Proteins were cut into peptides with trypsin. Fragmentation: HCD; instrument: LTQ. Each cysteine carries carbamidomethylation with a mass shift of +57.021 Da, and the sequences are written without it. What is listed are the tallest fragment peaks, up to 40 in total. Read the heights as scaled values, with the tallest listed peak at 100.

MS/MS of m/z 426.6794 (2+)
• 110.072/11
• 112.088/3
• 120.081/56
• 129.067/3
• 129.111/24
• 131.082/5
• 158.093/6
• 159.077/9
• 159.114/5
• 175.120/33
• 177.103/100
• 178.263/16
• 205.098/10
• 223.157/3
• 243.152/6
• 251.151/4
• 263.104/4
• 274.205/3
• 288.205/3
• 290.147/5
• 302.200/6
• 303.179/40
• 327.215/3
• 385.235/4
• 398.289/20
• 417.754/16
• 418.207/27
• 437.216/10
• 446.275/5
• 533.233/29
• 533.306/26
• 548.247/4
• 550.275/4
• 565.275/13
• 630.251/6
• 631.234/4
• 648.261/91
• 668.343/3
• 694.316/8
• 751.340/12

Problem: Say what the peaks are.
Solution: 175.120 = y1, 303.179 = y3, 418.207 = y4, 533.233 = y5, 648.261 = y6, 205.098 = b2, 158.093 = y1-NH3, 630.251 = y6-H2O, 631.234 = y6-NH3, 177.103 = a2, 129.067 = int. GA, 263.104 = int. FD, 112.088 = imm. R-NH3, 120.081 = imm. F

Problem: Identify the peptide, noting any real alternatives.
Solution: GFDDDGAR
Match confidence: 0.99
Alternatives: none in contention
Probable co-eluting peptide: TGEQFDR (2+), giving 159.077 = b2, 290.147 = y2, 437.216 = y3, 565.275 = y4, 694.316 = y5, 751.340 = y6